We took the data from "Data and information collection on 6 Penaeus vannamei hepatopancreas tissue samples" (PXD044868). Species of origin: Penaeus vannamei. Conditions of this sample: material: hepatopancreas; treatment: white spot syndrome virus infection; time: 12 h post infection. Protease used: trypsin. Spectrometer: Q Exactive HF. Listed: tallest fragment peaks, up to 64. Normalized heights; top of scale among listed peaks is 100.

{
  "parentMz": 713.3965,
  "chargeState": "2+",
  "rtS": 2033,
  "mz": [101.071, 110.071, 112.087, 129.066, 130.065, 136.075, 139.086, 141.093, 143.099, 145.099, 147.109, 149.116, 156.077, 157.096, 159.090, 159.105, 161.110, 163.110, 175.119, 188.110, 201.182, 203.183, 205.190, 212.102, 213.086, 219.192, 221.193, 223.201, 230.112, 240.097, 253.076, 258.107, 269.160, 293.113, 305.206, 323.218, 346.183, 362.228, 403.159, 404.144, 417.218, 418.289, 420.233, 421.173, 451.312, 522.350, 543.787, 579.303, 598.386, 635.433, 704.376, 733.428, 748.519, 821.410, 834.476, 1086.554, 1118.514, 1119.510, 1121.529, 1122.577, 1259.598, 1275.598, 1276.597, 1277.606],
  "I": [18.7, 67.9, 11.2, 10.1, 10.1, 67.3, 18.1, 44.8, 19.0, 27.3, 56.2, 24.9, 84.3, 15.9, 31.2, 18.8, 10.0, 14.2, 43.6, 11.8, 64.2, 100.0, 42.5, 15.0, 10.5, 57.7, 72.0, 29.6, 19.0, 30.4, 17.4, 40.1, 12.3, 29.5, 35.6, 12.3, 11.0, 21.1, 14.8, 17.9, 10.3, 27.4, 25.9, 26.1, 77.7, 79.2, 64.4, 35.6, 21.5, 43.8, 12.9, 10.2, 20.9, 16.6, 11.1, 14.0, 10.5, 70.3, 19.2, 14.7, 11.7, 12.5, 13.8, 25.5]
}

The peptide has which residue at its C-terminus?
That is lysine (K).

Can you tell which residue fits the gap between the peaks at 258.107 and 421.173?
Delta = 163.066; match: tyrosine (Y) (residue mass 163.063).

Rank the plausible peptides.
  QEYEQLIAK[+304.2054] [0.99]

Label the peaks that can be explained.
[(522.35, "y2"), (451.31, "y1"), (136.08, "imm Y"), (635.43, "y3"), (258.11, "b2"), (240.10, "b2-18"), (421.17, "b3"), (748.52, "y4"), (230.11, "a2"), (101.07, "a1"), (404.14, "b3-17"), (403.16, "b3-18"), (704.38, "prec-18(2+)")]

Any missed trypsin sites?
Missed sites: 0.

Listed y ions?
y1, y2, y3 and y4.

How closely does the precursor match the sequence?
The theoretical m/z is 713.3982, which gives an error of -2.3 ppm.